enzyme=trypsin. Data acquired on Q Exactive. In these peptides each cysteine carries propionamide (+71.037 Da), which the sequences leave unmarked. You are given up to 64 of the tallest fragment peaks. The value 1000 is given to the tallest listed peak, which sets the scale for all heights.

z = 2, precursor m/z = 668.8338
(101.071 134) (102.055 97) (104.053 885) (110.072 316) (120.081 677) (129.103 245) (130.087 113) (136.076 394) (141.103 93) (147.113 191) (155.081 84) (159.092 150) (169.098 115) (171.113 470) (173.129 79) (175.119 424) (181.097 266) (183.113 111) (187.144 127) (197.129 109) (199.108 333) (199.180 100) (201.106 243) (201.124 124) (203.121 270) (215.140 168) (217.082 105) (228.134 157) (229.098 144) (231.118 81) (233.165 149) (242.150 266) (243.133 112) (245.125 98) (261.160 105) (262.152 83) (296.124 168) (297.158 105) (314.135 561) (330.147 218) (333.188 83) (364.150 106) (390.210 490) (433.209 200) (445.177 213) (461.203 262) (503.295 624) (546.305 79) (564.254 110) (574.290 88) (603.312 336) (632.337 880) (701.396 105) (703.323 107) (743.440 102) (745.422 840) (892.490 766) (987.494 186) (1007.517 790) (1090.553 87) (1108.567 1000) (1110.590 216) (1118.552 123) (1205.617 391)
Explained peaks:
imm(E) 102.055
imm(M) 104.053
imm(F) 120.081
int. LG 171.113
y1 175.119
int. PT-H2O 181.097
int. PT 199.108
a2 201.106
int. LE-CO 215.140
int. TD 217.082
b2 229.098
int. FL-CO 233.165
int. LGA 242.150
int. LE 243.133
y2-NH3 245.125
int. FL 261.160
y2 262.152
int. PTD-H2O 296.124
int. PTD 314.135
b3 330.147
y3 333.188
int. TDF 364.150
y4 390.210
b4 445.177
int. PTDF 461.203
y5 503.295
int. PTDFL 574.290
y11^2+ 603.312
y6 632.337
y7 745.422
y8 892.490
y9 1007.517
y10-H2O 1090.553
y10 1108.567
y11 1205.617
Peptide: MPTDFLELGASR, very high, 99%
Mass error: +2.8 ppm | Share of listed intensity explained: 74% | Cleavages seen: 11 of 11 | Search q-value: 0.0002 | Observed mass: 1335.653 Da